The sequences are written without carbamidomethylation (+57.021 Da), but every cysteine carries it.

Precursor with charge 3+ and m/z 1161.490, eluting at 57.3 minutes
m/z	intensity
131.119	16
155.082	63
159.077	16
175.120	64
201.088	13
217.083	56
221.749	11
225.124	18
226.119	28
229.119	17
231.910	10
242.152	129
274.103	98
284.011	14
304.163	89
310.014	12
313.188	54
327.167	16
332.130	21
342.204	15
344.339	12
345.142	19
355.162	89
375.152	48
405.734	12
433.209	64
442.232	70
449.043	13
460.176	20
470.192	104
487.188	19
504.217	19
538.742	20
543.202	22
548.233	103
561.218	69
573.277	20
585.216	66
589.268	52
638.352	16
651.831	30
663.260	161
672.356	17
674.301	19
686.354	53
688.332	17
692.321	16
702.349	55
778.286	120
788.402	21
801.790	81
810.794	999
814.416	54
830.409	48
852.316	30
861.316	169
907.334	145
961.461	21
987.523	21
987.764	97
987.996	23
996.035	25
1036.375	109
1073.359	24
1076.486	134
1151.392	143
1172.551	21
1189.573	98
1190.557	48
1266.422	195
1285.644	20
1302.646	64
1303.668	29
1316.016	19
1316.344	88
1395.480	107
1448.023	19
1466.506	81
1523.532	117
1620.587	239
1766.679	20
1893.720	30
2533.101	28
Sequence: LQAEM[Oxidation]LQMDLIDATGDTPGAEDDEEDDDEER
Confidence in the match: 75%
Not ruled out: LQAEMLQM[Oxidation]DLIDATGDTPGAEDDEEDDDEER, 20%
The doubt is over which residue is modified.
Protein's organism: Homo sapiens
Peak labels, taking the likeliest candidate:
810.79  y14^2
1620.59  y14
1266.42  y10
861.32  y15^2
663.26  y5
907.33  y7
1151.39  y9
1076.49  b9
242.15  b2
778.29  y6
1523.53  y13
1036.38  y8
1395.48  y11
470.19  int. PGAED
548.23  y4
274.10  int. TGD
1189.57  b10
304.16  y2
355.16  int. PGAE
801.79  y14-18^2
1466.51  y12
442.23  b4
585.22  int. PGAEDD
175.12  y1
1302.65  b11
433.21  y3
155.08  int. PG
217.08  int. DT
702.35  b6
313.19  b3
589.27  b5
375.15  int. TGDT
830.41  b7
852.32  y15-18^2
226.12  int. PGA
1172.55  b10-17
332.13  y5^2
961.46  b8
345.14  int. DATG
225.12  b2-17
229.12  int. DL
638.35  b6-64
159.08  int. TG
327.17  int. TPGA
342.20  int. DLI
201.09  int. AE

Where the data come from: Organism of origin: Homo sapiens. Cleaved with trypsin. MS2 fragmentation method: HCD.